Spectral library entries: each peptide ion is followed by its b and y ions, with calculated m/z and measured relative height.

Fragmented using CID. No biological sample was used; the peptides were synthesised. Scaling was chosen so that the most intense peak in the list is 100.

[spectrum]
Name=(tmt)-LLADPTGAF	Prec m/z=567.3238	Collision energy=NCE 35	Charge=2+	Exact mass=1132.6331
mass/charge,INTENSITY,annotation
166.0863,17,y1
237.1234,8,y2
456.3383,25,b2
492.2453,33,y5
527.3754,17,b3
607.2722,17,y6
642.4024,33,b4
840.5028,17,b6
897.5243,42,b7
968.5614,100,b8

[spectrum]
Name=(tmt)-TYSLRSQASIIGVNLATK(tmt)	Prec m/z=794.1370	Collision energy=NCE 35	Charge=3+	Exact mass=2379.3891
mass/charge,INTENSITY,annotation
331.2179,11,b1
376.2757,44,y1
388.2474,2,y5++
425.7528,6,b5++
437.7816,2,y6++
466.2923,9,y7++
469.2689,6,b6++
477.3234,24,y2
494.2812,4,b2
522.8344,11,y8++
533.2982,6,b7++
548.3605,39,y3
568.8167,7,b8++
579.3764,4,y9++
581.3132,7,b3
612.3327,28,b9++
622.8924,7,y10++
658.4109,7,y11++
661.4446,24,y4
668.8748,31,b10++
694.3973,9,b4
722.4402,7,y12++
725.4168,59,b11++
753.9275,76,b12++
765.9563,65,y13++
775.4875,91,y5
803.4617,30,b13++
850.4984,6,b5
860.4832,100,b14++
874.5559,13,y6
900.5489,6,y15++
917.0252,28,b15++
931.5774,52,y7
937.5305,9,b6
944.0649,9,y16++
952.5438,39,b16++
1003.0676,22,b17++
1025.5966,17,y17++
1044.6615,17,y8
1065.5890,6,b7
1136.6261,4,b8
1157.7455,4,y9
1223.6582,6,b9
1244.7776,6,y10
1315.8147,4,y11
1336.7422,7,b10
1449.8263,6,b11
1506.8478,4,b12
1605.9161,4,b13

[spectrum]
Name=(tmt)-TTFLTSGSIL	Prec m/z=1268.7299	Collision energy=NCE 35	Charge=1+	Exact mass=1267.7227
mass/charge,INTENSITY,annotation
432.2656,6,b2
579.3340,22,b3
692.4180,41,b4
793.4657,36,b5
880.4977,24,b6
937.5192,26,b7
1024.5513,100,b8
1137.6353,69,b9

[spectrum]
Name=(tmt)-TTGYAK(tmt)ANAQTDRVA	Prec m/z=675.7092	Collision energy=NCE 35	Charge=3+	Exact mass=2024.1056
mass/charge,INTENSITY,annotation
230.6293,6,y4++
331.2179,4,b1
345.2245,25,y3
432.2656,3,b2
460.2514,2,y4
489.2870,3,b3
540.8263,13,b6++
561.2991,3,y5
576.3448,9,b7++
633.3663,15,b8++
652.3503,42,b4
668.8849,1,b9++
687.3885,2,y11++
689.3577,3,y6
723.3875,4,b5
732.9142,13,b10++
760.3948,6,y7
768.9202,5,y12++
783.4380,8,b11++
797.4310,12,y13++
840.9515,100,b12++
847.9548,23,y14++
874.4377,6,y8
919.0021,2,b13++
945.4749,6,y9

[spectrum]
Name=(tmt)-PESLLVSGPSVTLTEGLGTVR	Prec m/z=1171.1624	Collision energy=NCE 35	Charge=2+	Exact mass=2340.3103
mass/charge,INTENSITY,annotation
432.2565,1,y4
456.2656,20,b2
543.2976,28,b3
545.3406,1,y5
602.3621,21,y6
656.3817,55,b4
731.4046,3,y7
769.4657,89,b5
832.4523,8,y8
868.5341,71,b6
943.5333,2,y19++
945.5364,6,y9
955.5662,36,b7
1008.0546,1,y20++
1012.5876,15,b8
1046.5841,18,y10
1109.6404,3,b9
1145.6525,4,y11
1196.6724,4,b10
1232.6844,3,y12
1295.7408,5,b11
1329.7373,40,y13
1386.7587,60,y14
1396.7885,4,b12
1473.7908,100,y15
1509.8726,3,b13
1572.8591,45,y16
1610.9203,2,b14
1685.9432,25,y17
1739.9629,6,b15
1796.9843,1,b16
1799.0273,6,y18
1886.0593,11,y19
1910.0684,2,b17
1967.0898,1,b18

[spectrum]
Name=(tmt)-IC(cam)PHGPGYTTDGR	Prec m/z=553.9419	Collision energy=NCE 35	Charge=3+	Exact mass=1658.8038
mass/charge,INTENSITY,annotation
175.1190,1,y1
232.1404,48,y2
343.2543,5,b1
347.1674,10,y3
356.6667,3,y6++
369.2019,39,b4++
397.7127,35,b5++
433.7038,14,y8++
446.2390,4,b6++
448.2150,5,y4
462.2145,20,y9++
474.7498,8,b7++
503.2849,31,b2
530.7440,6,y10++
549.2627,4,y5
579.2703,2,y11++
600.3377,2,b3
606.8053,4,b9++
657.3291,2,b10++
659.2856,2,y12++
712.3260,6,y6
714.8426,100,b11++
737.3966,32,b4
743.3533,3,b12++
769.3475,9,y7
794.4181,11,b5
866.4003,28,y8
923.4218,31,y9

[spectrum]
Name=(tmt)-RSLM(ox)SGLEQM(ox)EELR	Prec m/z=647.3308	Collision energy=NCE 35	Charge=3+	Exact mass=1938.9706
mass/charge,INTENSITY,annotation
288.2030,67,y2
560.3051,33,b8++
624.3344,67,b9++
826.8947,100,b12++

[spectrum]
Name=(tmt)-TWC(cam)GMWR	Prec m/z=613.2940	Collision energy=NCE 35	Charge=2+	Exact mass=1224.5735
mass/charge,INTENSITY,annotation
175.1190,3,y1
331.2179,16,b1
361.1983,8,y2
448.1887,2,y6++
492.2387,4,y3
517.2972,16,b2
549.2602,14,y4
677.3278,12,b3
709.2908,21,y5
734.3493,33,b4
865.3898,100,b5
895.3702,44,y6
1051.4691,32,b6

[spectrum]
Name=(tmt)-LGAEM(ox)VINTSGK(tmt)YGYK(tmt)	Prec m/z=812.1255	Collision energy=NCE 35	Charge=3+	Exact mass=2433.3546
mass/charge,INTENSITY,annotation
343.2543,37,b1
376.2757,46,y1
400.2757,20,b2
471.3128,29,b3
539.3391,20,y2
558.8445,6,y5++
596.3605,69,y3
600.3555,66,b4
681.3951,37,y8++
738.4166,74,y9++
747.3909,23,b5
759.4238,91,y4
794.9586,43,y10++
838.4763,74,b12++
844.4928,34,y11++
846.4592,34,b6
918.0105,46,y12++
920.0079,57,b13++
948.5187,14,b14++
959.5433,26,b7
982.5318,29,y13++
1018.0504,11,y14++
1030.0504,20,b15++
1046.5610,100,y15++
1073.5863,14,b8
1116.6818,6,y5
1173.7032,23,y6
1174.6339,17,b9
1260.7352,20,y7
1261.6660,14,b10
1318.6874,6,b11
1361.7830,9,y8
1475.8258,17,y9
1588.9099,3,y10